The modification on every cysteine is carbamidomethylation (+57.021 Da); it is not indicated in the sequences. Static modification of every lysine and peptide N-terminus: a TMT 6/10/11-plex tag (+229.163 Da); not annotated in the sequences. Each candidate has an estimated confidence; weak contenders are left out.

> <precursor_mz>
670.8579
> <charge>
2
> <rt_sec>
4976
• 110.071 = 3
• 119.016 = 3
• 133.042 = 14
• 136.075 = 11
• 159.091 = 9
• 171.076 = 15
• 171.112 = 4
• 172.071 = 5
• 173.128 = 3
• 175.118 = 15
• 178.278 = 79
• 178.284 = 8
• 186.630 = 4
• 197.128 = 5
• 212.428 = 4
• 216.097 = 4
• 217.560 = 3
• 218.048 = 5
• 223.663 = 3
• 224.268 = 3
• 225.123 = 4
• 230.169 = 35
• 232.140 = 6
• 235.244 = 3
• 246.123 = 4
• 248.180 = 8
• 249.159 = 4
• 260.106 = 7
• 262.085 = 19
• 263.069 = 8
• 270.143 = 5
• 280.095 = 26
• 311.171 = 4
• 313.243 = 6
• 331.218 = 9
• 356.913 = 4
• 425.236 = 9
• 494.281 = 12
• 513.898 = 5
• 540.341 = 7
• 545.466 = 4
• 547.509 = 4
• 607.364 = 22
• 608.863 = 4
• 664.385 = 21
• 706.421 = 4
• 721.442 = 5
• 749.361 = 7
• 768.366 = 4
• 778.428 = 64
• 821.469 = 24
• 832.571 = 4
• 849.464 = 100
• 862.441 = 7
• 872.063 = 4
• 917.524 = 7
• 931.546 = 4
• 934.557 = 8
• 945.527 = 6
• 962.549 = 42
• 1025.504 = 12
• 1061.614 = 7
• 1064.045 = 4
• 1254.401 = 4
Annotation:
- y2 +CT, 280.095
- b1 +T, 331.218
- b2 +Y, 494.281
- b3 +L, 607.364
- b4 +G, 664.385
- b5 +N, 778.428
- b6 +A, 849.464
- b7 +L, 962.549
- b8 +V, 1061.614
- y2-H2O, 262.085
- b7-NH3, 945.527
- a6, 821.469
- a7, 934.557
- LG internal, 171.112
- GN internal, 172.071
- VC internal, 260.106
- immonium C(cam), 133.042
- immonium Y, 136.075
- cleaved tag, 230.169
Top candidate: TYLGNALVCT [high]
PTMs: only the fixed ones
Chemical formula: C56[13C]4H98N13[15N]O18S
Error: +0.3 ppm
Explained intensity: 57%
Backbone bonds with an ion: 8 of 9
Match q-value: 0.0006

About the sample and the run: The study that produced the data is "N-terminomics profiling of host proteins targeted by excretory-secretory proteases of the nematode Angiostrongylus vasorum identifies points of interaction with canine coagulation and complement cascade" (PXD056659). Species listed for the study: Canis lupus familiaris and Angiostrongylus vasorum. Digested with trypsin. Acquisition details: instrument Orbitrap Fusion Lumos, fragmentation HCD.